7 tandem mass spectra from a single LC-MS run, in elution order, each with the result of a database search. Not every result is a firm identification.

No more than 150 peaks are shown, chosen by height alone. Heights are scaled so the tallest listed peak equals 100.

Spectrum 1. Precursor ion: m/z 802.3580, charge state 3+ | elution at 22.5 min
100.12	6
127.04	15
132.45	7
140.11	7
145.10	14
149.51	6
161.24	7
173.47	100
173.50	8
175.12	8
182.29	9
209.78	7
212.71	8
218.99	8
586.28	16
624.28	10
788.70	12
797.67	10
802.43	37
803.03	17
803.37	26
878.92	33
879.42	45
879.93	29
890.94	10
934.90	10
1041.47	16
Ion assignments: no assignments
Sequences that fit: none found
Precursor neutral mass: 2404.052 Da

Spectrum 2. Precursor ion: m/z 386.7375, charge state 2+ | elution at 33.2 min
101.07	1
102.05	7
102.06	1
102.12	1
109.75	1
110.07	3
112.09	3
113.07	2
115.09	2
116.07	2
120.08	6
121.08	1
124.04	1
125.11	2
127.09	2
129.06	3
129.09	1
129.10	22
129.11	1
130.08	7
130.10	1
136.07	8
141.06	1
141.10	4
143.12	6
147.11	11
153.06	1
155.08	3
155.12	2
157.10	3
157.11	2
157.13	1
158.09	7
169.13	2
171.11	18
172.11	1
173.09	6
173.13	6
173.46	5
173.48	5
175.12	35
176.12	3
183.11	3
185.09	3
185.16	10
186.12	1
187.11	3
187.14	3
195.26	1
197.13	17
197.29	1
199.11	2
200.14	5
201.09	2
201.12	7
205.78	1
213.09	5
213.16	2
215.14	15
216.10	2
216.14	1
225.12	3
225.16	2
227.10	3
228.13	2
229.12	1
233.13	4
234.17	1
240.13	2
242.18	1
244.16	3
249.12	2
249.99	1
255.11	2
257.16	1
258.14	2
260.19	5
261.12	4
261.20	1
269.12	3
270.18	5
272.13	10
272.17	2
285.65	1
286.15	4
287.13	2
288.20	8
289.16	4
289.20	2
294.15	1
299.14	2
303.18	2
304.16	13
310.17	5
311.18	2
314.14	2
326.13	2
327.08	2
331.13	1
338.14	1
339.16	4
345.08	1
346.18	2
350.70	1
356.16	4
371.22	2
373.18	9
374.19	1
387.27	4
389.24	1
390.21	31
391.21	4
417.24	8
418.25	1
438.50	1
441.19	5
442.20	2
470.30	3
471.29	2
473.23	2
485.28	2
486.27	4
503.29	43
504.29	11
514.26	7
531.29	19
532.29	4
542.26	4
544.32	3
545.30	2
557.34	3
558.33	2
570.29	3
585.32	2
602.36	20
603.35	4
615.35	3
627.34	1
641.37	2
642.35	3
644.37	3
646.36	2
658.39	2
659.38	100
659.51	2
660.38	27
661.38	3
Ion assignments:
175.12 → y1 +R
289.16 → y2 +N
390.21 → y3 +T
503.29 → y4 +I
602.36 → y5 +V
659.38 → y6 +G
171.11 → b2 +IG
270.18 → b3 +V
157.11 → y1-18
158.09 → y1-17
272.13 → y2-17
373.18 → y3-17
485.28 → y4-18
486.27 → y4-17
641.37 → y6-18
642.35 → y6-17
143.12 → a2
242.18 → a3
129.10 → int. GV-28
157.10 → int. GV
185.16 → int. VI-28
187.14 → int. IT-28
197.13 → int. IT-18
213.16 → int. VI
215.14 → int. IT
216.10 → int. TN
371.22 → int. GVIT
112.09 → imm(R-17)
129.11 → imm(R)
130.10 → int. GV-28+i
172.11 → b2+i
176.12 → y1+i
216.14 → int. IT+i
374.19 → y3-17+i
391.21 → y3+i
504.29 → y4+i
660.38 → y6+i
661.38 → y6+2i
Sequences that fit: {"IGVITNR": 0.90}
Modified residues: none
Theoretical neutral mass: 771.4603 Da
Explained intensity: 56%
Precursor neutral mass: 771.460 Da

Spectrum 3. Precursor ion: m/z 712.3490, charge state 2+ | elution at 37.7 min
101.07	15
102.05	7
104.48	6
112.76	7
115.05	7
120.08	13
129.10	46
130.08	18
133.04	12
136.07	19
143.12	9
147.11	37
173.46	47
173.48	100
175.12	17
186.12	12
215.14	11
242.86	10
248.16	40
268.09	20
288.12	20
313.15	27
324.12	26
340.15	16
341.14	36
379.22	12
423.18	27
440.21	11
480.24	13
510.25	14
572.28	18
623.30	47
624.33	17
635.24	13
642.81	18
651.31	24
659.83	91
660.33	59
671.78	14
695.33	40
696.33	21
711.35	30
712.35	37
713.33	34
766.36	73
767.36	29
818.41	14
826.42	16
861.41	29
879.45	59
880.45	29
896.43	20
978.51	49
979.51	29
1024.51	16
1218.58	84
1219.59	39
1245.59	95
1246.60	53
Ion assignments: no assignments
Sequences that fit: unassigned
Precursor neutral mass: 1422.683 Da

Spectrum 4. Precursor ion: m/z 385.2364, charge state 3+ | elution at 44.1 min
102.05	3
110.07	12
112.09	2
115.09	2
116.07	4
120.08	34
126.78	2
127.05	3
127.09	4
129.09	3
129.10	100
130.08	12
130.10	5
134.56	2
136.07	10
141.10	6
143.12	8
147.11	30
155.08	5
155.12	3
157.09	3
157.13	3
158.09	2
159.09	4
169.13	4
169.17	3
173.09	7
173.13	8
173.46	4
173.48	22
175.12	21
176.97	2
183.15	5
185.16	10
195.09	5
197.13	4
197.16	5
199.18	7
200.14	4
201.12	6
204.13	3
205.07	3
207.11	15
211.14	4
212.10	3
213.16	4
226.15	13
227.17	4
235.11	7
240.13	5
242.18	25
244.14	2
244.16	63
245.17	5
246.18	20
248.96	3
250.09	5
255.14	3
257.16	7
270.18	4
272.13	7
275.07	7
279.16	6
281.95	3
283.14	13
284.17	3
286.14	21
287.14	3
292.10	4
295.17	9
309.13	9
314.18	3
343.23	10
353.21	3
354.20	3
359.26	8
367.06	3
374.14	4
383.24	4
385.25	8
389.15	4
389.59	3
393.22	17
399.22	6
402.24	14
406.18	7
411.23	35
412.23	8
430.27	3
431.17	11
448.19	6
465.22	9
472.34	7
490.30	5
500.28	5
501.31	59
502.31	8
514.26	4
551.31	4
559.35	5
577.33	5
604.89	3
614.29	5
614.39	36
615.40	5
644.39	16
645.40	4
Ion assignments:
147.11 → y1 +K
246.18 → y2 +V
359.26 → y3 +I
472.34 → y4 +L
644.39 → y6 +GD
200.14 → b2 +KA
257.16 → b3 +G
411.23 → b5 +PG
129.10 → y1-18
130.08 → y1-17
240.13 → b3-17
120.08 → b3-18(2+)
393.22 → b5-18
383.24 → a5
212.10 → int. GPG
283.14 → int. AGPG
286.14 → int. GDL
399.22 → int. GDLI
130.10 → y1-18+i
287.14 → int. GDL+i
412.23 → b5+i
Sequences that fit: {"KAGPGVGDLIVK": 0.98}
Modified residues: none
Theoretical neutral mass: 1152.6867 Da
Explained intensity: 36%
Precursor neutral mass: 1152.687 Da
Probable second peptide in the scan: NGHVGISFVPK (3+), giving y2 244.16, b3 309.13, y3 343.23, b5 465.22, y4 490.30, y5 577.33

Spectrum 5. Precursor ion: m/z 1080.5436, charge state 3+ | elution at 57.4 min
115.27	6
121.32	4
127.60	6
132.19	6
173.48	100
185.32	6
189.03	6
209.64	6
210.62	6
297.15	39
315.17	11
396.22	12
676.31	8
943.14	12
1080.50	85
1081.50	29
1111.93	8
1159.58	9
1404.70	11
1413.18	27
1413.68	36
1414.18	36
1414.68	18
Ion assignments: no assignments
Sequences that fit: unidentified
Precursor neutral mass: 3238.609 Da

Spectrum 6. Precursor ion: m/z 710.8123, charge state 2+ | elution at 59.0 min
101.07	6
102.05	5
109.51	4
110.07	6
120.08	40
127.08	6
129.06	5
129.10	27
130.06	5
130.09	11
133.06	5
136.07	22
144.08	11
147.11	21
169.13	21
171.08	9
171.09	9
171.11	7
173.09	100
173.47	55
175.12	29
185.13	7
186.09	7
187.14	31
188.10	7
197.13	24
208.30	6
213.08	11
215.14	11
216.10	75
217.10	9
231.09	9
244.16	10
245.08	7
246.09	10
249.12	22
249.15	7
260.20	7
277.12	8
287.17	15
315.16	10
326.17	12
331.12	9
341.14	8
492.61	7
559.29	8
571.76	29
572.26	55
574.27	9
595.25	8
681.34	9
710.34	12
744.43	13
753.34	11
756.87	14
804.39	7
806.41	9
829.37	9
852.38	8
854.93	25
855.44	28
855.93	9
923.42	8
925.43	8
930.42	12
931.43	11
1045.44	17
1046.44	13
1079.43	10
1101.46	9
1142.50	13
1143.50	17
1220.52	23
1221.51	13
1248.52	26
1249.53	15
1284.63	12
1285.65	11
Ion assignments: no assignments
Sequences that fit: unassigned
Precursor neutral mass: 1419.610 Da

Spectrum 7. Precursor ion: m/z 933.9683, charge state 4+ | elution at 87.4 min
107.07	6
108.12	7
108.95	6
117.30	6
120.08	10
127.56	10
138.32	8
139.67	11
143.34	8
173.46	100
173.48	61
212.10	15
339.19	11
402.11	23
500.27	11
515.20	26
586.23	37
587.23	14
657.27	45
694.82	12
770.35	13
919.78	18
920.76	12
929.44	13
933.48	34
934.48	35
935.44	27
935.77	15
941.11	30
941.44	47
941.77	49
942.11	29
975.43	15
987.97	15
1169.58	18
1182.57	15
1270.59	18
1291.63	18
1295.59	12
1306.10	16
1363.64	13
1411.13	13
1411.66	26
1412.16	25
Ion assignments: no assignments
Sequences that fit: unassigned
Precursor neutral mass: 3731.844 Da

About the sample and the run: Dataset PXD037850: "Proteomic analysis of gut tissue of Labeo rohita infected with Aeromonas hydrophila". The biological source of the sample is Labeo rohita. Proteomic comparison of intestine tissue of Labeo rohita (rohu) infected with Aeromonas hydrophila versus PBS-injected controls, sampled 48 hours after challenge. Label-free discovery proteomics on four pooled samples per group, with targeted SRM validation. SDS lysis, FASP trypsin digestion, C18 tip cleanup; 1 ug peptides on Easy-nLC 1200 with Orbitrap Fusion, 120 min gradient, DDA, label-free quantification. Sample details: material: intestine tissue; treatment: vehicle (PBS injection); time: 48 hours post infection. Protein cleavage by trypsin. The spectra come from Orbitrap Fusion, and fragmentation was by HCD.